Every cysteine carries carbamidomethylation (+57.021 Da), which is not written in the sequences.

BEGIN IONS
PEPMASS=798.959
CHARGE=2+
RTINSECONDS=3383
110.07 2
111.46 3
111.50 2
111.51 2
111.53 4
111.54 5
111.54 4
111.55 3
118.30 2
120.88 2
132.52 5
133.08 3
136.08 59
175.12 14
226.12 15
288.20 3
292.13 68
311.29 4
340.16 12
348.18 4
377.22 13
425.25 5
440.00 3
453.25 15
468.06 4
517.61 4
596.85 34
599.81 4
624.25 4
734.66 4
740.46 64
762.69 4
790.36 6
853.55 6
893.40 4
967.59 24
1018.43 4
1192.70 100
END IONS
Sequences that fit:
#1 AGYLPQNIPLEIIR (very high)
PTMs: none | Formula: C74H121N19O20 | Backbone bonds with an ion: 7 of 13 | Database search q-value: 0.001 | Protein match: Thyrotropin-releasing hormone-degrading ectoenzyme (Trhde, Q8K093) | Taxon: Mus musculus | Observed mass: 1595.903 Da
Labelled peaks:
175.12 y1
288.20 y2
740.46 y6
853.55 y7
967.59 y8
1192.70 y10
596.85 y10^2
292.13 b3
226.12 int PQ
340.16 int PQN
453.25 int LPQN
136.08 immonium Y

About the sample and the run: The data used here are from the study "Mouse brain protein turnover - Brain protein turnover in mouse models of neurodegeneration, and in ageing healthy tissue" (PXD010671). The sample was taken from Mus musculus. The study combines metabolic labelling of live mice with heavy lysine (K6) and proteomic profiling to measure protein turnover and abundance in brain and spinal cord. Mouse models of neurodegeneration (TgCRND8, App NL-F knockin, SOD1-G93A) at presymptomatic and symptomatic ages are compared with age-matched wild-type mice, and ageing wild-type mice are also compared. Experimental condition: medium: heavy lysine (13C6-lysine) diet. Proteolytic enzyme: trypsin. Fragmentation was carried out by HCD, with Q Exactive as the instrument.